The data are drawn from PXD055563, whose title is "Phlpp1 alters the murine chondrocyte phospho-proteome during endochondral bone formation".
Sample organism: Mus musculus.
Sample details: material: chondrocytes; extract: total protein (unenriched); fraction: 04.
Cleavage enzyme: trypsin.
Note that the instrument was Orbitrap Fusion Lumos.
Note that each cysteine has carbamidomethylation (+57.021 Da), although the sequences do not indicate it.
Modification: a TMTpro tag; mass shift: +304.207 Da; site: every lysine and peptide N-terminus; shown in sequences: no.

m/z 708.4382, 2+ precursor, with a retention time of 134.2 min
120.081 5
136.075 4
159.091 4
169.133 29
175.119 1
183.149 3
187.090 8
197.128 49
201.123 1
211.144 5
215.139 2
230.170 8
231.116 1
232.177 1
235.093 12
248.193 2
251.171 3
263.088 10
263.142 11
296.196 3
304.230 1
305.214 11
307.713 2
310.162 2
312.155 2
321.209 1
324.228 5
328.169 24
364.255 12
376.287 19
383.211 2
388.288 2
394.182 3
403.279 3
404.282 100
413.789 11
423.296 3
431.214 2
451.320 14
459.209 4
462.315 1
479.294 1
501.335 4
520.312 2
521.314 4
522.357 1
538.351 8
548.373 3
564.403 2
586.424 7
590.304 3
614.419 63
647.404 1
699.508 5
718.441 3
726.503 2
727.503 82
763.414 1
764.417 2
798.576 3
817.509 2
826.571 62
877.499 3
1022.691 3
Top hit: VPIIVPVMML, probability 0.99
Modified residues: only the fixed ones
Chemical formula: C61[13C]7H119N11[15N]2O14S2
Precursor mass error: +0.1 ppm
Matched intensity: 80%
Bonds covered: 7 of 9
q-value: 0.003
Taxon: Mus musculus
Order not fixed by the main ion series: P6-V7, M9-L10
Ions assigned: int. VP-CO = 169.13, int. PI-CO = 183.15, int. VP = 197.13, int. PI = 211.14, int. VM = 231.12, int. MM-CO = 235.09, int. MM = 263.09, y2 = 263.14, int. VPV = 296.20, cleaved tag = 305.21, int. PII = 324.23, int. PVM = 328.17, a1 = 376.29, y3 = 394.18, b1 = 404.28, int. PIIV = 423.30, int. PVMM = 459.21, b2 = 501.34, a3 = 586.42, y5 = 590.30, b3 = 614.42, a4 = 699.51, b4 = 727.50, a5 = 798.58, b5 = 826.57, b7 = 1022.69